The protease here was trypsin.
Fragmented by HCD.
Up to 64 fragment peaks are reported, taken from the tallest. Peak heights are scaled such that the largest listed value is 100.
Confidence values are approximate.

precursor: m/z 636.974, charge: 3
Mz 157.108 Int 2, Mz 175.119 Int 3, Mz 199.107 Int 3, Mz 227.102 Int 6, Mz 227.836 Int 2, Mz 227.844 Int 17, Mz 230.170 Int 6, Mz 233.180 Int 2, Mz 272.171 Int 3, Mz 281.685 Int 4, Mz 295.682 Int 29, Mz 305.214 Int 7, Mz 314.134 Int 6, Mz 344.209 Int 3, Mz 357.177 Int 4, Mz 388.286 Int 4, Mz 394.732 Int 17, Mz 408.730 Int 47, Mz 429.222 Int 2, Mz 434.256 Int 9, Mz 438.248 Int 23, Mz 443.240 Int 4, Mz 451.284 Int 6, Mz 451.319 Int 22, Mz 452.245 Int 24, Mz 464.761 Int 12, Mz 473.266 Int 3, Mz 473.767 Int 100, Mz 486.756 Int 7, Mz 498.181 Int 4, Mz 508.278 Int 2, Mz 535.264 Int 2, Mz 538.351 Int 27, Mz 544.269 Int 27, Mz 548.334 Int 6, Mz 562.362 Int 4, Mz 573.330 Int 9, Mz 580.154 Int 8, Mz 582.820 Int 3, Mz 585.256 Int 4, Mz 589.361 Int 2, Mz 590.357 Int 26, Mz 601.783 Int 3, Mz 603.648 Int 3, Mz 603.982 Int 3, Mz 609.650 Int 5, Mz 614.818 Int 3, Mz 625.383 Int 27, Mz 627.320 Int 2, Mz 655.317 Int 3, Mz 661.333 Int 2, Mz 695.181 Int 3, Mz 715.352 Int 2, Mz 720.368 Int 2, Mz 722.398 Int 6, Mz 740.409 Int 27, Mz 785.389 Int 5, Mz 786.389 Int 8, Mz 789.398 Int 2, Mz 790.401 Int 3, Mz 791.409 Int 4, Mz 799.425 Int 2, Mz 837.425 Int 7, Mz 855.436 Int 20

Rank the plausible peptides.
(tmtpro)-ERPESC(triox)DDSSK(tmtpro), strong, 90%

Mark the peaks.
408.730 b4++, 295.682 b2++, 740.409 y4, 625.383 y3, 538.351 y2, 590.357 b2, 452.245 b5++, 451.319 y1, 855.436 y5, 573.330 b2-NH3, 434.256 b1, 580.154 internal PESC(triox)D, 305.214 tag ion, 837.425 y5-H2O, 722.398 y4-H2O, 314.134 internal PES, 227.102 internal PE, 443.240 b5-H2O++, 585.256 b7++, 562.362 a2, 695.181 internal PESC(triox)DD, 344.209 b3++, 199.107 internal PE-CO, 799.425 b4-NH3